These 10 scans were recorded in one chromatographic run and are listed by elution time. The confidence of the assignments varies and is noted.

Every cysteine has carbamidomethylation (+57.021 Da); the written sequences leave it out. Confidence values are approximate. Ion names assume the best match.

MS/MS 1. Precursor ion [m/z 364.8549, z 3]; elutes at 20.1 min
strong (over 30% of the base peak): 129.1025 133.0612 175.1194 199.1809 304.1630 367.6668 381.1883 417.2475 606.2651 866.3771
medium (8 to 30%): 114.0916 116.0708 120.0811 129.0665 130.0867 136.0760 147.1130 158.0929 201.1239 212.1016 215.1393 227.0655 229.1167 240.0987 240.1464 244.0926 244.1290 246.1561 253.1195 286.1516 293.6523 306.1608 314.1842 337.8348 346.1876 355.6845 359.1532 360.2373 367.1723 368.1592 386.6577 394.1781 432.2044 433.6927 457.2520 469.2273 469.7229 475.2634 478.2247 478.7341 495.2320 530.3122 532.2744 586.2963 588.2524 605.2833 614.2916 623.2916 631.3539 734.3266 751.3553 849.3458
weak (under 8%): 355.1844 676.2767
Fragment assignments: 129.10 [y1-H2O]; 130.09 [y1-NH3]; 147.11 [y1]; 199.18 [a2]; 244.13 [y2]; 367.67 [y6-NH3++]; 381.19 [y3]; 433.69 [y7++]; 495.23 [y4]; 606.27 [y5-NH3]; 623.29 [y5]; 734.33 [y6-NH3]; 751.36 [y6]; 849.35 [y7-NH3]; 866.38 [y7]
Possible identities:
- LIDQQNHN(-17.03)K (confidence 0.65)
- LIDQQN(-17.03)HNK (confidence 0.05)
The site of the modification is ambiguous.

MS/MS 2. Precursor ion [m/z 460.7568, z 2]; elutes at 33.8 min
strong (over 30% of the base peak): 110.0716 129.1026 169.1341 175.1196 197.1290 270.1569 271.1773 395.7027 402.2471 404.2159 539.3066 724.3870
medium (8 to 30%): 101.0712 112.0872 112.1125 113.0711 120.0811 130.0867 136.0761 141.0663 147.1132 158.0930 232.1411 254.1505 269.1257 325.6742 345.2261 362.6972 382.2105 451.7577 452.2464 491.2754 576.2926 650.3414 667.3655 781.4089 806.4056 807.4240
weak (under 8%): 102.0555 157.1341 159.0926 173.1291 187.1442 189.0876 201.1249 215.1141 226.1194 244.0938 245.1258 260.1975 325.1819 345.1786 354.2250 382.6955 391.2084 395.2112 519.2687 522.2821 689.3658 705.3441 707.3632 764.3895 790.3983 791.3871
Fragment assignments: 101.07 [Q immonium]; 110.07 [H immonium]; 112.09 [R-NH3 immonium]; 112.11 [a1]; 158.09 [y1-NH3]; 169.13 [a2]; 175.12 [y1]; 197.13 [b2]; 215.11 [y2-NH3]; 232.14 [y2]; 254.15 [b3]; 270.16 [y5++]; 325.67 [y6-NH3++]; 345.23 [y3]; 362.70 [y7++]; 382.21 [b4]; 382.70 [y8-NH3++]; 391.21 [y8++]; 402.25 [y4]; 451.76 [precursor-H2O++]; 452.25 [precursor-NH3++]; 491.28 [a5]; 519.27 [b5]; 522.28 [y5-NH3]; 539.31 [y5]; 576.29 [b6]; 650.34 [y6-NH3]; 667.37 [y6]; 707.36 [y7-NH3]; 724.39 [y7]; 764.39 [y8-NH3]; 781.41 [y8]
Possible identities:
- (+26.02)-LGGQHGIGR (confidence 0.85)

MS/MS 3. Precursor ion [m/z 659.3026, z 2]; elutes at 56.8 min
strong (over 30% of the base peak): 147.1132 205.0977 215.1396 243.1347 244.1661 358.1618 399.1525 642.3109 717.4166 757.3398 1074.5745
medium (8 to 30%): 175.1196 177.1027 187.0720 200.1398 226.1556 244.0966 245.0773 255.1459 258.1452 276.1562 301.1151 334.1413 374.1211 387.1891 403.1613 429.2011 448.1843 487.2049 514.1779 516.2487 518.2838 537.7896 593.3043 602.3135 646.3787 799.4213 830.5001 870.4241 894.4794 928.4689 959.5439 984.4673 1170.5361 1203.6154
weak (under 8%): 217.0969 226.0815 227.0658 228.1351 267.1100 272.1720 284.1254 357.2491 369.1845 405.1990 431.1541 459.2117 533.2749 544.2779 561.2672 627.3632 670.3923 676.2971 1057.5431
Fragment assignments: 147.11 [y1]; 177.10 [a2]; 205.10 [b2]; 226.16 [y2-H2O]; 244.17 [y2]; 284.13 [internal-DPA]; 301.12 [internal-GEN]; 334.14 [b3]; 399.15 [internal-DPAD]; 431.15 [b4-NH3]; 448.18 [b4]; 533.27 [a5]; 561.27 [b5]; 642.31 [y6]; 676.30 [b6]; 757.34 [y7]; 870.42 [y8]; 984.47 [y9]; 1170.54 [y11]
Possible identities:
- FGENLDPADDPK (confidence 0.99)

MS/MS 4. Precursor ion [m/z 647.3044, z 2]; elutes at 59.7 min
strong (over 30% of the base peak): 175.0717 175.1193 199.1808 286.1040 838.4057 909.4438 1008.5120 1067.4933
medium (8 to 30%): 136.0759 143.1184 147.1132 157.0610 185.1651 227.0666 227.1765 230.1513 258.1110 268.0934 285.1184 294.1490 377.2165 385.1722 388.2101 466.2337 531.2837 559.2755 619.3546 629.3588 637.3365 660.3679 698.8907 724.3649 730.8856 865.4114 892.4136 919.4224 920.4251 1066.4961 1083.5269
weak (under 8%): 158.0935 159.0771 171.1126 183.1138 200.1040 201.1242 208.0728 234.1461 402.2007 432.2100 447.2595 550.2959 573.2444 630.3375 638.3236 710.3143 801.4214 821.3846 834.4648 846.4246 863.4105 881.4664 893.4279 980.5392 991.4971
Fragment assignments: 143.12 [internal-VA-CO]; 157.06 [internal-SS-H2O]; 158.09 [y1-NH3]; 171.11 [internal-VA]; 175.07 [internal-SS]; 175.12 [y1]; 258.11 [a2]; 268.09 [b2-H2O]; 286.10 [b2]; 385.17 [b3]; 550.30 [y4]; 637.34 [y5]; 724.36 [y6]; 821.38 [y7-NH3]; 838.41 [y7]; 892.41 [y8-NH3]; 909.44 [y8]; 1008.51 [y9]
Possible identities:
- (+42.01)-DQVANSSFVER (confidence 0.80)

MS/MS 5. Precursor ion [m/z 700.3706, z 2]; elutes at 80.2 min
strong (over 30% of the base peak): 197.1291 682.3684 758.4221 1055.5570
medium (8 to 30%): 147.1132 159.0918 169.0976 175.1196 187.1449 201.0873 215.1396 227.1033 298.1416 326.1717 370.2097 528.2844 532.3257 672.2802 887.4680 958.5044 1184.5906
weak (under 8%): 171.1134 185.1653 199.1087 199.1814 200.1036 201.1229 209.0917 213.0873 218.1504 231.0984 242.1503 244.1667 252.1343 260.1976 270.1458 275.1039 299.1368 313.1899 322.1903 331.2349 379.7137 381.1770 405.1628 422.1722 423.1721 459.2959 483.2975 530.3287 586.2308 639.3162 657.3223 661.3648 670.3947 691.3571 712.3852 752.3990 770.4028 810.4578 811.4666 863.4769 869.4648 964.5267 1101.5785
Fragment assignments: 169.10 [internal-PA]; 175.12 [y1]; 187.14 [a2]; 197.13 [b2-H2O]; 199.11 [internal-EP-CO]; 201.09 [internal-AE]; 209.09 [internal-EP-H2O]; 213.09 [internal-TE-H2O]; 215.14 [b2]; 227.10 [internal-EP]; 231.10 [internal-TE]; 298.14 [internal-EPA]; 322.19 [y2]; 326.17 [b3-H2O]; 379.71 [y6++]; 528.28 [y9++]; 532.33 [y4]; 661.36 [y5]; 691.36 [precursor-NH3++]; 758.42 [y6]; 869.46 [y7-H2O]; 887.47 [y7]; 958.50 [y8]; 1055.56 [y9]; 1184.59 [y10]
Possible identities:
- LTEPAEPEPLFR as its M+1 isotope (confidence 0.99)

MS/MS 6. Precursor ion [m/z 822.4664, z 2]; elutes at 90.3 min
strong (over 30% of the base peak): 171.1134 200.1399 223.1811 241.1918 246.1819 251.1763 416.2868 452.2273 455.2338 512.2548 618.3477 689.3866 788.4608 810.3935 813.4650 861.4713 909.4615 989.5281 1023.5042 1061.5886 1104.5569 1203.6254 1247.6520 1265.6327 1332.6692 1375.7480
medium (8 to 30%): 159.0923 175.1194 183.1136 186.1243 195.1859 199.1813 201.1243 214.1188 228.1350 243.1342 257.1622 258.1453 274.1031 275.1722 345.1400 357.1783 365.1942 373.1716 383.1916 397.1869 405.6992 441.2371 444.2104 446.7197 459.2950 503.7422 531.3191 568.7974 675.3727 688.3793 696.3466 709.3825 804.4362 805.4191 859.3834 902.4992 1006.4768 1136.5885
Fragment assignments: 241.19 [a2]; 251.18 [b2-H2O]; 257.16 [y2-H2O]; 258.15 [y2-NH3]; 274.10 [internal-GES]; 275.17 [y2]; 459.30 [y4]; 675.37 [y6]; 688.38 [y13++]; 813.47 [precursor-H2O++]; 861.47 [y8]; 1061.59 [y10]; 1247.65 [y12]; 1375.75 [y13]
Possible identities:
- (+42.01)-LLKGESLSVSEAIQK (confidence 0.85)
- LLK(+42.01)GESLSVSEAIQK (confidence 0.05)
The site of the modification is ambiguous.

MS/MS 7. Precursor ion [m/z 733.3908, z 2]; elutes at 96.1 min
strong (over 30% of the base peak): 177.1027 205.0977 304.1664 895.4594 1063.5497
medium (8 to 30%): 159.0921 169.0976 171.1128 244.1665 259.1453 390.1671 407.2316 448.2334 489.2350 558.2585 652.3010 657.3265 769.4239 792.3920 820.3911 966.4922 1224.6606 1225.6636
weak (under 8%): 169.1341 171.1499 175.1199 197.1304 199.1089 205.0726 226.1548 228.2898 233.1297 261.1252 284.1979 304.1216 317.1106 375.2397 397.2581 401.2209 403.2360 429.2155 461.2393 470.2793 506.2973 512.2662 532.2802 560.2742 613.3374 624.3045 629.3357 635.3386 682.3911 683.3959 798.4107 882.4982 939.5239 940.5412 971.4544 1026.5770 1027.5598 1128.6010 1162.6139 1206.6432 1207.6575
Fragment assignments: 169.10 [internal-PA]; 169.13 [internal-VP-CO]; 177.10 [a2]; 197.13 [internal-VP]; 205.10 [b2]; 226.15 [y2-H2O]; 233.13 [internal-PY-CO]; 244.17 [y2]; 261.13 [internal-PY]; 304.17 [b3]; 375.24 [a4]; 390.17 [internal-PYE]; 403.24 [b4]; 407.23 [y3]; 429.22 [internal-PAPY]; 448.23 [y7++]; 489.24 [internal-PYEV]; 506.30 [y4]; 532.28 [y9++]; 558.26 [internal-PAPYE]; 635.34 [y5]; 652.30 [internal-PYEVY]; 657.33 [internal-PAPYEV]; 798.41 [y6]; 895.46 [y7]; 966.49 [y8]; 1063.55 [y9]; 1162.61 [y10]
Possible identities:
- GFVVPAPYEVYPK (confidence 0.99)

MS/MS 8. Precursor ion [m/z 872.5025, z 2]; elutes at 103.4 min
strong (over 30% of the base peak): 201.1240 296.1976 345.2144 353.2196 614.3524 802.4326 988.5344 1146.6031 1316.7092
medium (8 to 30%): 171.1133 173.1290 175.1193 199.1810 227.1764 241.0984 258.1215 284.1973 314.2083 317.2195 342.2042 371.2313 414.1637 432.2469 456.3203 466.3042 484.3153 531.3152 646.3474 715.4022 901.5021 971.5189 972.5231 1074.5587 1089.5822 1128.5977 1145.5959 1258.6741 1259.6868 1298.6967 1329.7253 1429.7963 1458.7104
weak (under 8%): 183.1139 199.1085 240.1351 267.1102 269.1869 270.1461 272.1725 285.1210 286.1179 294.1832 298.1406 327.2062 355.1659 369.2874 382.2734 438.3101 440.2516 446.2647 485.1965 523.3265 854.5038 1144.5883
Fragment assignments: 171.11 [internal-LG]; 173.13 [a2]; 183.11 [b2-H2O]; 199.11 [internal-TP]; 199.18 [internal-IL-CO]; 201.12 [b2]; 227.18 [internal-IL]; 270.15 [internal-TPA]; 284.20 [internal-ILG]; 296.20 [b3-H2O]; 298.14 [internal-PAE]; 314.21 [b3]; 317.22 [y3]; 371.23 [internal-SILG]; 446.26 [y4]; 456.32 [a5]; 466.30 [b5-H2O]; 484.32 [b5]; 614.35 [y6]; 715.40 [y7]; 802.43 [y8]; 901.50 [y9]; 988.53 [y10]; 1089.58 [y11]; 1128.60 [y12-H2O]; 1146.60 [y12]; 1259.69 [y13]; 1298.70 [y14-H2O]; 1316.71 [y14]; 1429.80 [y15]
Possible identities:
- ISILGLGTSVSTPAEGIK as its M+1 isotope (confidence 0.99)

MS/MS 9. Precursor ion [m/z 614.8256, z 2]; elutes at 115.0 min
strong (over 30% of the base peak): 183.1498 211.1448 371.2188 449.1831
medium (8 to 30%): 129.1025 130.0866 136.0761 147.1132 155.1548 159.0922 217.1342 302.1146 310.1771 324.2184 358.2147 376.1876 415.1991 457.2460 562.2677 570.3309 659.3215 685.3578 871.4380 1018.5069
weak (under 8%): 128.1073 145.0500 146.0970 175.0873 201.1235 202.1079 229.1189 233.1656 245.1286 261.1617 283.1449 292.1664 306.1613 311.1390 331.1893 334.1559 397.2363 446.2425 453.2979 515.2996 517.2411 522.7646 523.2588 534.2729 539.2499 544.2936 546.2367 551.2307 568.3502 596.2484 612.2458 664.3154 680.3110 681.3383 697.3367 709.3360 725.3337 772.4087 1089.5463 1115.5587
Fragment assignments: 129.10 [y1-H2O]; 130.09 [y1-NH3]; 136.08 [Y immonium]; 147.11 [y1]; 159.09 [W immonium]; 183.15 [a2]; 201.12 [internal-DL-CO]; 211.14 [b2]; 229.12 [internal-DL]; 233.17 [internal-LF-CO]; 261.16 [internal-LF]; 283.14 [internal-FY-CO]; 292.17 [y2-H2O]; 302.11 [internal-WD]; 306.16 [internal-FW-CO]; 310.18 [y2]; 311.14 [internal-FY]; 334.16 [internal-FW]; 358.21 [b3]; 376.19 [internal-DLF]; 415.20 [internal-WDL]; 449.18 [internal-FWD]; 457.25 [y3]; 539.25 [internal-DLFY]; 544.29 [b4]; 562.27 [internal-FWDL]; 570.33 [y4]; 659.32 [b5]; 685.36 [y5]; 772.41 [b6]; 871.44 [y6]; 1018.51 [y7]; 1089.55 [y8]
Possible identities:
- (+26.02)-IAFWDLFYK (confidence 0.85)

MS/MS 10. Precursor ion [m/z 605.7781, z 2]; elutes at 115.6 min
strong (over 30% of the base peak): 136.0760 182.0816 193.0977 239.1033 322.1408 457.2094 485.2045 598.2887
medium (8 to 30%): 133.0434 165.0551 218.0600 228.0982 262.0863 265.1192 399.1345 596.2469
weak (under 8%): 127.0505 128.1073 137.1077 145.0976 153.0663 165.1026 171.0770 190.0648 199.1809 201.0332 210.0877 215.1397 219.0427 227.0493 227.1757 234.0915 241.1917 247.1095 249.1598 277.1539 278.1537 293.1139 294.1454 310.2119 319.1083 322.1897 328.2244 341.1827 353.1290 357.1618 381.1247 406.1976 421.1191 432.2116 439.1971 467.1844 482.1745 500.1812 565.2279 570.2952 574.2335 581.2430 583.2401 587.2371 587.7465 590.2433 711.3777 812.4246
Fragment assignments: 133.04 [C(cam) immonium]; 136.08 [Y immonium]; 182.08 [y1]; 190.06 [internal-CG-CO]; 199.18 [internal-LI-CO]; 215.14 [internal-IT]; 218.06 [internal-CG]; 227.18 [internal-LI]; 234.09 [internal-TC-CO]; 239.10 [y2]; 249.16 [internal-YL-CO]; 262.09 [internal-TC]; 277.15 [internal-YL]; 294.15 [a3]; 310.21 [internal-LIT-H2O]; 319.11 [internal-TCG]; 322.14 [b3]; 328.22 [internal-LIT]; 381.12 [y3-H2O]; 399.13 [y3]; 457.21 [a4]; 467.18 [b4-H2O]; 482.17 [y4-H2O]; 485.20 [b4]; 500.18 [y4]; 570.30 [a5]; 598.29 [b5]; 711.38 [b6]; 812.42 [b7]
Possible identities:
- LGEYLITCGY with a sodium ion in place of a proton (+21.982 Da) (unlocalised) (confidence 0.90)

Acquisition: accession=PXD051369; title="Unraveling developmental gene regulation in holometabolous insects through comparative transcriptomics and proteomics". Sample species: Bombyx mori. Recorded for this sample: material: whole animal; time: pupa, day 3 post-pupation; stage: pupa. Enzymatic digestion was performed using trypsin. Instrument: Orbitrap Exploris 480; fragmentation: HCD.